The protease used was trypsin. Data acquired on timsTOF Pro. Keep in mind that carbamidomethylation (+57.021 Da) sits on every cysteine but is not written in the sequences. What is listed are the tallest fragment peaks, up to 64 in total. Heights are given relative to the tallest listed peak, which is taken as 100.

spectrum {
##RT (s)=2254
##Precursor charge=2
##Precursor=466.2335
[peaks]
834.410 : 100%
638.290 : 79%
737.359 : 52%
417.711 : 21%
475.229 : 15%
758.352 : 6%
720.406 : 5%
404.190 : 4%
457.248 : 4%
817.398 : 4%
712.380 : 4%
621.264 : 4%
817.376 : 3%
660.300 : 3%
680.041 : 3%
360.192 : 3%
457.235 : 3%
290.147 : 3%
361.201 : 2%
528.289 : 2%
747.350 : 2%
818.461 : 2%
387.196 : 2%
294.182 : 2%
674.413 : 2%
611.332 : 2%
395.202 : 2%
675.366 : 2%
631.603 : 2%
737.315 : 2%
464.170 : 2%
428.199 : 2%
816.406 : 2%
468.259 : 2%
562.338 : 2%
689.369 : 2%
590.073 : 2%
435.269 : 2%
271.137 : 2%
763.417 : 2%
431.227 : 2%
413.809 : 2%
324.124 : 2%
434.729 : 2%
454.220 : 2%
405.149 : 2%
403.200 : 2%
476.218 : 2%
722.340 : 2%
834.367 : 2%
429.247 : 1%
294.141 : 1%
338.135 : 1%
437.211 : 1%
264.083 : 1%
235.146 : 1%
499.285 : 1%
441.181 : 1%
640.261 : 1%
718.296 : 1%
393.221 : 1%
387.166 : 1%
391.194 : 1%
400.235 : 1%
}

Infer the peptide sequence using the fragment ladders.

Charge 2+ and m/z 466.2335 put the neutral mass of the precursor at 930.452 Da.

Here is the y series, read from the C-terminus and starting from water plus a proton (19.018):
y2 290.147: +271.129 = tentatively D + R, order unknown
y3 404.190: +114.043 = N
y4 475.229: +71.039 = A
y5 638.290: +163.061 = Y
y6 737.359: +99.069 = V
y7 834.410: +97.051 = P
Beyond the last y ion, up to the whole peptide (MH+): 97.05 = P

b series, reading in from the N-terminus, initial value a proton (1.007):
b? 294.182: +293.175 = tentatively H + R, order unknown
b? 457.248: +163.066 = Y
b? 528.289: +71.041 = A
The gap from the last b ion to the whole peptide (MH+, less water) is 385.16, which corresponds to a gap that this step does not resolve

Combined: PPVYAN[271.129 Da]. These steps give only the mass of each gap.

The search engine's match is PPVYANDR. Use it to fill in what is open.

The gap of 271.129 is DR, calculated 271.128.
The whole peptide comes to 930.456 Da, against 930.452 measured.

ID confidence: secure, 99%
Ion assignments: y2+ 290.147; b3+ 294.182; int. PVY 360.192; y3-NH3+ 387.166; y3+ 404.190; y7++ 417.711; precursor-H2O++ 457.235; b4+ 457.248; y4+ 475.229; b5+ 528.289; y5-NH3+ 621.264; y5+ 638.290; int. PVYAND 660.300; y6+ 737.359; y7-H2O+ 816.406; y7-NH3+ 817.376; y7+ 834.410